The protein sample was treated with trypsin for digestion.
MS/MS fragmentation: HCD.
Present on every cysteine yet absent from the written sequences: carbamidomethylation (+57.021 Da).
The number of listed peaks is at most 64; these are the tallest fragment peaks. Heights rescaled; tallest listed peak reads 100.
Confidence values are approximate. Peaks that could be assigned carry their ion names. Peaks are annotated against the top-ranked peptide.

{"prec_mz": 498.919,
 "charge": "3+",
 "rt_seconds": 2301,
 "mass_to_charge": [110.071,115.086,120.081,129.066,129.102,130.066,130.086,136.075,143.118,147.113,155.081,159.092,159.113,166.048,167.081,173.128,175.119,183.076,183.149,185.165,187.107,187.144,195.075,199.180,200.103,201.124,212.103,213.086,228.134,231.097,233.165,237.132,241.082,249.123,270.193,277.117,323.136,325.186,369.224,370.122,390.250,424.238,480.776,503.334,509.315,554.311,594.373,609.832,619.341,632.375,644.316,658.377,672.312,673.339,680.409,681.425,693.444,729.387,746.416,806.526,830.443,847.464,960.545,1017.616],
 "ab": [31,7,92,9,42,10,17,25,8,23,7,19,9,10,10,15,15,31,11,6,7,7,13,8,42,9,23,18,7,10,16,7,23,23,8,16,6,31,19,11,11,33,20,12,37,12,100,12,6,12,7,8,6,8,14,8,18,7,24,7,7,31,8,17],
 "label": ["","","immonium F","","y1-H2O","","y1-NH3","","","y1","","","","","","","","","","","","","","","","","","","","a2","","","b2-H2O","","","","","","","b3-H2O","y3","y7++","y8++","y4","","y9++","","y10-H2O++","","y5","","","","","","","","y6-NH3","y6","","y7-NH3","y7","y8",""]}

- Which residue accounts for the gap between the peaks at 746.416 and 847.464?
  The gap comes to 101.048. The residue that fits is threonine (T), residue mass 101.048.

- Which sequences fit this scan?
  1. EEEFLTNELSRK, 99%
Another precursor seems to contribute: AQFEPNLVPKPPR, charge 3, m/z 498.28; its peaks: 175.119: y1, 200.103: b2, 369.224: y3, 594.373: y5, 693.444: y6, 806.526: y7, 1017.616: y9